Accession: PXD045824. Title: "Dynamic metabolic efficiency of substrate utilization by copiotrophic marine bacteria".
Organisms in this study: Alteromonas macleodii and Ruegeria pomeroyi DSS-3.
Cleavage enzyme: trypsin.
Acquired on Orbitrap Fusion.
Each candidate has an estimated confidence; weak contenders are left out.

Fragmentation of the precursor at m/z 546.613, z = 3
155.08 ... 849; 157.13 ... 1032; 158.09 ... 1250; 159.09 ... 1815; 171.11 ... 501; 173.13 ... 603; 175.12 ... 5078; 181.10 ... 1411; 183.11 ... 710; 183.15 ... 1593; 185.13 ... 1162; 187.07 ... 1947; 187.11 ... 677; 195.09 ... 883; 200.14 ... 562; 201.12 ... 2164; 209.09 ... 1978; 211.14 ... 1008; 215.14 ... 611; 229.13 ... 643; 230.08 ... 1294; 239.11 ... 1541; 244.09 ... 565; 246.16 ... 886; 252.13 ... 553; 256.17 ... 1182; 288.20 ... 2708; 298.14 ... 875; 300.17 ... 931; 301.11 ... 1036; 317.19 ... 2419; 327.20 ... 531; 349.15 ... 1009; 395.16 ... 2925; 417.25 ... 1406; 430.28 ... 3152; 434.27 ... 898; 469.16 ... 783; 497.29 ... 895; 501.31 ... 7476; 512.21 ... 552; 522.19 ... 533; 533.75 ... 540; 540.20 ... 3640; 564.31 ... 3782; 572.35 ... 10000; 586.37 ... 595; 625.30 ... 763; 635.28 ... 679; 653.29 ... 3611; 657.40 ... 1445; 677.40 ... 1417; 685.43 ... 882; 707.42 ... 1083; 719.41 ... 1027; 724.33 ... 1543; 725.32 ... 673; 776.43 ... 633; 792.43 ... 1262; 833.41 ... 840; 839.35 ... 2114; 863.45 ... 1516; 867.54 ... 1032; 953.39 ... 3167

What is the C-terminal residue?
Arginine [R].

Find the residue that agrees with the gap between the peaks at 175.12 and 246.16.
Peak-to-peak difference 71.04; matches alanine (A), residue mass 71.04.

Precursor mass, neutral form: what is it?
Take the m/z, subtract 1.00728, multiply what remains by 3, and you get 1636.817 Da.

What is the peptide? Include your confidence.
THDDAIADNLAALAAR
Conf.: confident

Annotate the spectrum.
* 157.13 = internal AI-CO
* 158.09 = y1-NH3
* 175.12 = y1
* 185.13 = internal AI
* 187.07 = internal DA
* 229.13 = y2-NH3
* 230.08 = internal DN
* 239.11 = b2
* 246.16 = y2
* 256.17 = internal AIA
* 300.17 = y3-NH3
* 301.11 = internal ADN
* 317.19 = y3
* 327.20 = internal AALA
* 430.28 = y4
* 469.16 = b4
* 501.31 = y5
* 512.21 = a5
* 522.19 = b5-H2O
* 533.75 = b10++
* 540.20 = b5
* 572.35 = y6
* 625.30 = a6
* 635.28 = b6-H2O
* 653.29 = b6
* 685.43 = y7
* 724.33 = b7
* 839.35 = b8
* 953.39 = b9

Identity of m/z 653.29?
Ion: b6. m/z: 653.29. Corresponds to the first 6 residues (THDDAI), charge 1+.